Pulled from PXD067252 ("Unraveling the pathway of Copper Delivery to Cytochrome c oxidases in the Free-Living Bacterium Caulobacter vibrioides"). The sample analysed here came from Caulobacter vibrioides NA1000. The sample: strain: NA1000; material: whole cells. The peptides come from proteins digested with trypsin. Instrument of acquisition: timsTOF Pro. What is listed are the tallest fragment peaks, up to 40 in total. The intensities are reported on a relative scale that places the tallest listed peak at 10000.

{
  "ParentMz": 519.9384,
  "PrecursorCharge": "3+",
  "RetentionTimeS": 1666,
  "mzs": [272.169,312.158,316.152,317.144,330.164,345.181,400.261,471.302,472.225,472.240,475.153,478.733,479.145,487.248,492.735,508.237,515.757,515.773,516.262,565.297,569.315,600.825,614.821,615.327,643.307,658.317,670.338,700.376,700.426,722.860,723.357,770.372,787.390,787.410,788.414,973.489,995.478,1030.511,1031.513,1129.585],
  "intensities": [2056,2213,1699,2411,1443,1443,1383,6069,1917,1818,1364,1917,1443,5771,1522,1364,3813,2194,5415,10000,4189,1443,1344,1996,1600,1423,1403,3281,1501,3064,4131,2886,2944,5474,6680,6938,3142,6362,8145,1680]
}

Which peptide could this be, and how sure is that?
ISEVVGWSNDAKPR
ID confidence: very strong, 99%

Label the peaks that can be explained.
272.169 (y2), 312.158 (b3-H2O), 316.152 (internal SEV), 330.164 (b3), 400.261 (y3), 471.302 (y4), 478.733 (y8-NH3++), 487.248 (y8++), 515.757 (y9++), 565.297 (y10++), 569.315 (y5-NH3), 614.821 (y11++), 615.327 (y11++ 13C), 670.338 (y12-H2O++), 700.376 (y6), 722.860 (y13++), 723.357 (y13++ 13C), 770.372 (y7-NH3), 787.410 (y7), 973.489 (y8), 1030.511 (y9), 1031.513 (y9 13C), 1129.585 (y10)